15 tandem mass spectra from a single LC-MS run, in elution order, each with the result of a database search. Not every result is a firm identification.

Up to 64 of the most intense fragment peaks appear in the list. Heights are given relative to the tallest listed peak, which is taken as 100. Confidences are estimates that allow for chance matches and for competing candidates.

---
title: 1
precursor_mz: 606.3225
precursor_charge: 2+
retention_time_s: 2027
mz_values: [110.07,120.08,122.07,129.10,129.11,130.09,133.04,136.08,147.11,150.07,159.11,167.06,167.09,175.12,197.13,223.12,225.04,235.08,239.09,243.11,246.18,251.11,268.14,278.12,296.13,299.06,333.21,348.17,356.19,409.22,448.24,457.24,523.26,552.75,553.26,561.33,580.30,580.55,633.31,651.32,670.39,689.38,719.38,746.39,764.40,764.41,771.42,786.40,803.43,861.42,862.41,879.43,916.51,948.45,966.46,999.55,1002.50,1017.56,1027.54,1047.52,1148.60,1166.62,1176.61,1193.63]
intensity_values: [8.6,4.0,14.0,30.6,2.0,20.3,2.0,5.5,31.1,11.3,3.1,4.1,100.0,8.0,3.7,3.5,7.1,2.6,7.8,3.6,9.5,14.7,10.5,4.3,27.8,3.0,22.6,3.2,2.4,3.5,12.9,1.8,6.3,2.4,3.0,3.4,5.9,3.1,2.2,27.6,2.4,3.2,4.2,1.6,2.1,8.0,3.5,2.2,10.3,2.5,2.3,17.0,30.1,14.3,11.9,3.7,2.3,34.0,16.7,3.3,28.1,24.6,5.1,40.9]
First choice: no confident match

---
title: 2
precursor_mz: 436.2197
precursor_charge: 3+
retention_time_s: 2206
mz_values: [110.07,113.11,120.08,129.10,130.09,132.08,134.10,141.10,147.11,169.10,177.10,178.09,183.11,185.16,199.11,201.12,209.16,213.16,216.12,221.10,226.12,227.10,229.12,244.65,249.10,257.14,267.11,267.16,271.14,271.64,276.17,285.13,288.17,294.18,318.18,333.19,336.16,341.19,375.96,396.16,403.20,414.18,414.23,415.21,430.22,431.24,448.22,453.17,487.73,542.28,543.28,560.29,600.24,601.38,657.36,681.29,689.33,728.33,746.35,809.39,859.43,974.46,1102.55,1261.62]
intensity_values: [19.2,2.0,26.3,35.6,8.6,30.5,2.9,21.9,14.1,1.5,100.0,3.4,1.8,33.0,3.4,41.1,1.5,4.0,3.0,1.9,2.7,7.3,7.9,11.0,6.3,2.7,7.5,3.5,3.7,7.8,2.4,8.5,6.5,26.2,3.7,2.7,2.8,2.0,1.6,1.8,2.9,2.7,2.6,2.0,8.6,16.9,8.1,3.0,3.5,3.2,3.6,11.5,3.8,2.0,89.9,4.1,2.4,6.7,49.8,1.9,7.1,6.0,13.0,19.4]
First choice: ARWQERM[Oxidation]WK
Match confidence: 0.90
Modified residues: oxidation on M7; Formula: C58H87N19O14S
Interpreted peaks:
y1-18: 129.10
y1-17: 130.09
y1: 147.11
y2: 333.19
b5^2: 336.16
b3: 414.23
precursor-18^3: 430.22
b7^2: 487.73
b4: 542.28
b7: 974.46

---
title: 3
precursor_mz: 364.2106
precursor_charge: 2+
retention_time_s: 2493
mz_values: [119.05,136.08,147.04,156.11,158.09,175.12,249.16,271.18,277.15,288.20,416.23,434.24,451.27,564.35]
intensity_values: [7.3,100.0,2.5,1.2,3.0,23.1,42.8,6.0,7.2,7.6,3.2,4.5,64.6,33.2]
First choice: unknown

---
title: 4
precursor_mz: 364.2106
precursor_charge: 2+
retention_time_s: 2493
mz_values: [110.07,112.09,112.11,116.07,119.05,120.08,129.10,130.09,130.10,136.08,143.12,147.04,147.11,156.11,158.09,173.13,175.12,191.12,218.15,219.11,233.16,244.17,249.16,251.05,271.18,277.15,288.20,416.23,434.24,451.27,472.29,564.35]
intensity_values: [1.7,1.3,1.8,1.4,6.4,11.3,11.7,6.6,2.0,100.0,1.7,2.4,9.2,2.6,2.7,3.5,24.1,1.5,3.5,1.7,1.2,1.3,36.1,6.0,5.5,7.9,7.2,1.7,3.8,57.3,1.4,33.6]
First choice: unidentified

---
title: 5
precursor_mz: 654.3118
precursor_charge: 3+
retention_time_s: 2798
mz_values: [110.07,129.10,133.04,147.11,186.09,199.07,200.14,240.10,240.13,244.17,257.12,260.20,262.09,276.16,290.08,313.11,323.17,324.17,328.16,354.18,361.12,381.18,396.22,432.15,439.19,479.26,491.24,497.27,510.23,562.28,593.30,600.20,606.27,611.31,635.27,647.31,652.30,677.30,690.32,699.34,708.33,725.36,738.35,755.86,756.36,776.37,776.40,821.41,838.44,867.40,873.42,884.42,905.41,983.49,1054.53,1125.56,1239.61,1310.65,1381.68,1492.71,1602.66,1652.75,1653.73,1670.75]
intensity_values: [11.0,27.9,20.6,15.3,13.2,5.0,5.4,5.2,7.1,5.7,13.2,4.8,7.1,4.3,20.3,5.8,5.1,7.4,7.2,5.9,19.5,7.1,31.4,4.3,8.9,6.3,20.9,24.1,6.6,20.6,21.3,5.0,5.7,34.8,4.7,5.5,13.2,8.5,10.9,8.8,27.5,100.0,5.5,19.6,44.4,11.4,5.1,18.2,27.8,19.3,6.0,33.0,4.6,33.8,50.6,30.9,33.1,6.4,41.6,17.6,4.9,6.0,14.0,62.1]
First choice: [Gln->pyro-Glu]-QQTQHAVEGDC[Carbamidomethyl]DIHVLK
Match confidence: 0.90
Modified residues: cyclisation to pyroglutamate on the N-terminus and carbamidomethylation on C11; Formula: C82H129N25O29S; Protein: Alpha-2-HS-glycoprotein (AHSG, P12763); Residues: 104-120; Taxon: Bos taurus
Interpreted peaks:
imm H: 110.07
y1-18: 129.10
imm C(cam): 133.04
y1: 147.11
b2: 240.10
y2: 260.20
y8-18^2: 491.24
b6: 677.30
y13-17^2: 738.35
b7: 776.37
b8: 905.41
y13: 1492.71
b14: 1602.66

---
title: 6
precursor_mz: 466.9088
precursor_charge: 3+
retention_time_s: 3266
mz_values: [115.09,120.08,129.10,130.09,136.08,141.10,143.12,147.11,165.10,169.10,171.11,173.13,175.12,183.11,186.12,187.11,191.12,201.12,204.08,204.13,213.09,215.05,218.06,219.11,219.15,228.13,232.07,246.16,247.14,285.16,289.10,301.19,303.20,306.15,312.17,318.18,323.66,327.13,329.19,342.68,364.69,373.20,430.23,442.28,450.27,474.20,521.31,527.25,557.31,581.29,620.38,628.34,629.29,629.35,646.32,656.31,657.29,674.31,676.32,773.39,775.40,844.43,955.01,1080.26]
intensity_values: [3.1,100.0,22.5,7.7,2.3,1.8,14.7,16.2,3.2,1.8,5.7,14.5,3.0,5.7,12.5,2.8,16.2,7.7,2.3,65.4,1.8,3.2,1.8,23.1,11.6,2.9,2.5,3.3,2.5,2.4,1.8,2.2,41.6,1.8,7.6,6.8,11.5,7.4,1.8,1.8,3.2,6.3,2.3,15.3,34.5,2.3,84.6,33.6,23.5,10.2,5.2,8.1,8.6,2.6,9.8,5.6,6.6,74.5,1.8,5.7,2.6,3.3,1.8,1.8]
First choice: no confident match

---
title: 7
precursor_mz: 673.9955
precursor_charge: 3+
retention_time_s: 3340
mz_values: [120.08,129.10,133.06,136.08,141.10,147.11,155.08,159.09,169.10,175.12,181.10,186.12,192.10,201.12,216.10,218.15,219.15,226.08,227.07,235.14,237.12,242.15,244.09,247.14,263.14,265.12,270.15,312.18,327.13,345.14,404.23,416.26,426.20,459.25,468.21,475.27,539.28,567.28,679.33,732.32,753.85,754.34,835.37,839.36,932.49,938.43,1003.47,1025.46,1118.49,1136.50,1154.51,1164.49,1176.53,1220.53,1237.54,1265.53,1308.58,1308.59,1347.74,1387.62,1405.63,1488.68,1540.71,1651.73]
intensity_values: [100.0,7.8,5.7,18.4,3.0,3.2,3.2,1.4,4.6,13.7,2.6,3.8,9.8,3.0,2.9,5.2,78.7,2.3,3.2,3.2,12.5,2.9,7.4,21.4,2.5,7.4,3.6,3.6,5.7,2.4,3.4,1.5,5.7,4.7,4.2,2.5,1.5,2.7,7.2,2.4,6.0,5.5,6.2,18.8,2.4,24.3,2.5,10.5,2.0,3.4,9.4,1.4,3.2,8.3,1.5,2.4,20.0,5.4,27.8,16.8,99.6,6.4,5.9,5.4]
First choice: unassigned

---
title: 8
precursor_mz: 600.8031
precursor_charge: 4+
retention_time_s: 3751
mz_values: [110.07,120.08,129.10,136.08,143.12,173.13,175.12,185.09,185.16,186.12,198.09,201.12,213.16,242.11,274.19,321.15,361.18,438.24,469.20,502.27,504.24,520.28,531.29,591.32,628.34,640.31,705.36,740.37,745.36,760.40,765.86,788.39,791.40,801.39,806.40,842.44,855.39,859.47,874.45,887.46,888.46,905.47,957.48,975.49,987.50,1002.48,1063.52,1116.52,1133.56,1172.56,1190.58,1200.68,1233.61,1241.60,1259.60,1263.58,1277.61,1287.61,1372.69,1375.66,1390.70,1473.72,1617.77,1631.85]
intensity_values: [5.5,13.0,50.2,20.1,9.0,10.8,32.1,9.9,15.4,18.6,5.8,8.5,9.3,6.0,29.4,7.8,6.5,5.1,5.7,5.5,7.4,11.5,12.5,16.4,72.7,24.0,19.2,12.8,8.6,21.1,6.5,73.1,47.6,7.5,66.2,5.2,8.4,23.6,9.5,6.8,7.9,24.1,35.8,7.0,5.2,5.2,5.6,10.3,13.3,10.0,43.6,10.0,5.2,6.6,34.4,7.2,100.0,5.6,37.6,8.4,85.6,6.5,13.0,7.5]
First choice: none found

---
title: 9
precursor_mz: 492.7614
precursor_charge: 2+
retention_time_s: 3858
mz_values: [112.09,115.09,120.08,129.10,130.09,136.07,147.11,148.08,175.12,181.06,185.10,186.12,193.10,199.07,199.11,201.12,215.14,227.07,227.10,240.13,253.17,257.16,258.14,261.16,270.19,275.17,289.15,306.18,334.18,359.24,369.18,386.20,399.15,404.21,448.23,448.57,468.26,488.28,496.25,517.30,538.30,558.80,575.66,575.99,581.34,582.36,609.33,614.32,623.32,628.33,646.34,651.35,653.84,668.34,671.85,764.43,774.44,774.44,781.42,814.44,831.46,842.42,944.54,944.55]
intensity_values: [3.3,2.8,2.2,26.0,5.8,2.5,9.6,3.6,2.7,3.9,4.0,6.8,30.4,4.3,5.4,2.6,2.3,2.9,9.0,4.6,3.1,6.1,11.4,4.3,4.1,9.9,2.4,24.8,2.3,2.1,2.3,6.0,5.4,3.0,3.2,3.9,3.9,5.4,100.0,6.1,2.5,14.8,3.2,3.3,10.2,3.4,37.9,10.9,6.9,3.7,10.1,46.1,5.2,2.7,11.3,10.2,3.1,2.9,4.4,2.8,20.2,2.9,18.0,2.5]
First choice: no reliable match

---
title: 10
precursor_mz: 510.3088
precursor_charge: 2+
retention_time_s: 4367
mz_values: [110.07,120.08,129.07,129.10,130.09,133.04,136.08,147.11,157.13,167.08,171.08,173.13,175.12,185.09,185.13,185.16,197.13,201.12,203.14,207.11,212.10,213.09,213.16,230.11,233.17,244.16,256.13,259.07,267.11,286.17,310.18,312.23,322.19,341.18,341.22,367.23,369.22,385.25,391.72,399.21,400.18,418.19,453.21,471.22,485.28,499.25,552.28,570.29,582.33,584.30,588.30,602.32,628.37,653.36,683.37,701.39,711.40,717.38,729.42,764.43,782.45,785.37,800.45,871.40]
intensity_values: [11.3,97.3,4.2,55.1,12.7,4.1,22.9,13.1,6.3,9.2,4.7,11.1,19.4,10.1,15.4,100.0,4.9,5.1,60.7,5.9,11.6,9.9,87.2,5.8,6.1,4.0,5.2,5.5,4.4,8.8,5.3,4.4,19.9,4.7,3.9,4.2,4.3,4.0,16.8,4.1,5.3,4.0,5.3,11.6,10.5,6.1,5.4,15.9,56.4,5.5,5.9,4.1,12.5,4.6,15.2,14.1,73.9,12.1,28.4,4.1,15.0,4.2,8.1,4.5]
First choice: unknown

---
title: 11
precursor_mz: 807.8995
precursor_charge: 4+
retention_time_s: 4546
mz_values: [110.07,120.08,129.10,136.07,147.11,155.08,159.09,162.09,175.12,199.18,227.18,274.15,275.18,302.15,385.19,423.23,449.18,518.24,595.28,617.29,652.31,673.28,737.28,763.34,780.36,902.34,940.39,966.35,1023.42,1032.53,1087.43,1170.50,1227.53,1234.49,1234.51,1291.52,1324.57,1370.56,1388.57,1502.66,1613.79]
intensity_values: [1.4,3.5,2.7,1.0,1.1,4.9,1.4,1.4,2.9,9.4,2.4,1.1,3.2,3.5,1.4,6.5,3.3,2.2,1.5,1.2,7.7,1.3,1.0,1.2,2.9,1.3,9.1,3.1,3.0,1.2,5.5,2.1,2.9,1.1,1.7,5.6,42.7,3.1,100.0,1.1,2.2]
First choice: no peptide assigned

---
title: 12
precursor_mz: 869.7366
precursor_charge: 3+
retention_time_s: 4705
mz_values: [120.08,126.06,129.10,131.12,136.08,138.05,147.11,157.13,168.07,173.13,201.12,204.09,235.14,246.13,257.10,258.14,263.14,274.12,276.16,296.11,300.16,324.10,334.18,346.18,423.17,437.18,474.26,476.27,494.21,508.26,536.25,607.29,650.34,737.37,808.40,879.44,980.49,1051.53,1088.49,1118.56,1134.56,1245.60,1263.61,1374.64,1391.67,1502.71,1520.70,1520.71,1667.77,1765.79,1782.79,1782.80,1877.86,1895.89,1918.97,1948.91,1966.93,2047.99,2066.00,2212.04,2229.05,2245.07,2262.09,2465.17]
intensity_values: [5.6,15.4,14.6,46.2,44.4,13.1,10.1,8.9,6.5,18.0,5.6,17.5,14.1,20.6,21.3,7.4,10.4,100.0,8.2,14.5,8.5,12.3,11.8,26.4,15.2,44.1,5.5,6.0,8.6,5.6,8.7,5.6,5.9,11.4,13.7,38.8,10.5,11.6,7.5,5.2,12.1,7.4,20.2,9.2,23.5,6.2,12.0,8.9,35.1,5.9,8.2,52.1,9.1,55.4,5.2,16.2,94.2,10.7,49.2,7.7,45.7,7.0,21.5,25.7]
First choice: unknown

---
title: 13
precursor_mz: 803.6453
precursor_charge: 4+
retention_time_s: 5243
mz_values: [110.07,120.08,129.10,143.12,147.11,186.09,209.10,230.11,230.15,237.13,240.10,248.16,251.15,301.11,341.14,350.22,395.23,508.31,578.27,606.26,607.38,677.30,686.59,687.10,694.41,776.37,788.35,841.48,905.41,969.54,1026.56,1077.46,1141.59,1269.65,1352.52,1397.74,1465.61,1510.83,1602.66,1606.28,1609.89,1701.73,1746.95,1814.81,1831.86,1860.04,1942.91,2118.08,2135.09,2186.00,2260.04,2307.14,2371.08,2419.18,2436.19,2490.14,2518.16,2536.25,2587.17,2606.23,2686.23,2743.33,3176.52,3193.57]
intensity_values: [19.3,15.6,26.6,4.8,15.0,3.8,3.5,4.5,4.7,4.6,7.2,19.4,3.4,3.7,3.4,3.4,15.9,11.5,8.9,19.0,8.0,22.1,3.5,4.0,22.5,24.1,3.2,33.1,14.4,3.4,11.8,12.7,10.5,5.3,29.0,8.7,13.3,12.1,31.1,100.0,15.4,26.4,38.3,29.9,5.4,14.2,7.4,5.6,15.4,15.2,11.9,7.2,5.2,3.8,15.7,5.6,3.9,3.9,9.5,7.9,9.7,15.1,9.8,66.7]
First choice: [Gln->pyro-Glu]-QQTQHAVEGDC[Carbamidomethyl]DIHVLKQDGQFSVLFTK
Match confidence: 0.99
Modified residues: cyclisation to pyroglutamate on the N-terminus and carbamidomethylation on C11; Formula: C140H215N39O46S; Protein: Alpha-2-HS-glycoprotein (AHSG, P12763); Residues: 104-131; Taxon: Bos taurus
Interpreted peaks:
imm H: 110.07
imm F: 120.08
y1-18: 129.10
y1: 147.11
int. GQ: 186.09
int. HA: 209.10
int. QT: 230.11
y2-18: 230.15
int. HV: 237.13
b2: 240.10
y2: 248.16
int. IH: 251.15
int. QDG: 301.11
b3: 341.14
int. IHV: 350.22
y3: 395.23
y4: 508.31
a5: 578.27
b5: 606.26
y5: 607.38
b6: 677.30
y6: 694.41
b7: 776.37
y7: 841.48
b8: 905.41
y8: 969.54
y9: 1026.56
b10: 1077.46
y10: 1141.59
y11: 1269.65
b12: 1352.52
y12: 1397.74
b13: 1465.61
y13: 1510.83
b14: 1602.66
precursor^2: 1606.28
y14: 1609.89
b15: 1701.73
y15: 1746.95
b16: 1814.81
y16: 1860.04
b17: 1942.91
y18-17: 2118.08
y18: 2135.09
b19: 2186.00
y20: 2307.14
b21: 2371.08
y21-17: 2419.18
y21: 2436.19
b23-18: 2587.17
b24-18: 2686.23
y24: 2743.33

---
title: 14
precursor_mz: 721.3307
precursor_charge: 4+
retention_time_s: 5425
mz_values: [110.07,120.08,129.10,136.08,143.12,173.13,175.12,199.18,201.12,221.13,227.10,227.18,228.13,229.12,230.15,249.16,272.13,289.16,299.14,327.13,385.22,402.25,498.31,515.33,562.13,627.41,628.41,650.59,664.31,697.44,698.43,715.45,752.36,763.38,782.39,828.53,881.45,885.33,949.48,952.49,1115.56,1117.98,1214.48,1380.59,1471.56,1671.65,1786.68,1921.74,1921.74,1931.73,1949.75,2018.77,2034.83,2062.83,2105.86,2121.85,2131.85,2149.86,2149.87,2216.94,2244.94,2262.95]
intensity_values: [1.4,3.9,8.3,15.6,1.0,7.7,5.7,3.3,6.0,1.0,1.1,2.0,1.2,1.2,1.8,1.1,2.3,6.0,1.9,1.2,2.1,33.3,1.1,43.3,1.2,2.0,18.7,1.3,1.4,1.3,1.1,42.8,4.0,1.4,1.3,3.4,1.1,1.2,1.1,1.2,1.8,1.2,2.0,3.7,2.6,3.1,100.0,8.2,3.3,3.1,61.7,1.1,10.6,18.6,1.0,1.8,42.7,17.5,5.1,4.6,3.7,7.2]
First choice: unassigned

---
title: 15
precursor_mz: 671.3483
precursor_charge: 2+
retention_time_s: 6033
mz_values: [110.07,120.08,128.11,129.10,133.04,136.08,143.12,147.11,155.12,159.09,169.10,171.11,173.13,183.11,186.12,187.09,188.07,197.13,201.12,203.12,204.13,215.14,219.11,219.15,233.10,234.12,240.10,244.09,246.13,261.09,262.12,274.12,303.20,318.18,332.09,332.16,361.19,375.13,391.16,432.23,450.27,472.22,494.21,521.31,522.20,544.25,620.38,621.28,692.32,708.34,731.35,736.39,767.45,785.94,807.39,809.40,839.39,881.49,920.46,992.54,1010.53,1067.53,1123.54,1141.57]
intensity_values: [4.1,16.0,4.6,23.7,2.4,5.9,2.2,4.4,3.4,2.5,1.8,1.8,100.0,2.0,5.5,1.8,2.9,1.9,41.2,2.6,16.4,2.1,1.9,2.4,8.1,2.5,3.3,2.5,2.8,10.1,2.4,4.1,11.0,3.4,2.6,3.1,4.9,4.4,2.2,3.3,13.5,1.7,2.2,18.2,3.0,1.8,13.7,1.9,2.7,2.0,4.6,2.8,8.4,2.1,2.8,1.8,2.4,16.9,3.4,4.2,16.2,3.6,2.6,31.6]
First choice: unknown

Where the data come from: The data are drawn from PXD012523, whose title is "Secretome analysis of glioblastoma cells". The material is from Homo sapiens. The study asks which proteins glioblastoma cells secrete under hypoxia in a PERK-dependent way. Conditioned serum-free media from LN308 cells were collected after 72 h under hypoxia or normoxia, with or without the PERK inhibitor GSK2606414, and analysed by label-free shotgun proteomics. Experimental condition: strain: LN308 glioblastoma cell line; material: conditioned medium (secretome); medium: serum-free DMEM; extract: ethanol-precipitated proteins, tryptic digest. The peptides come from proteins digested with trypsin. Recorded on Q Exactive.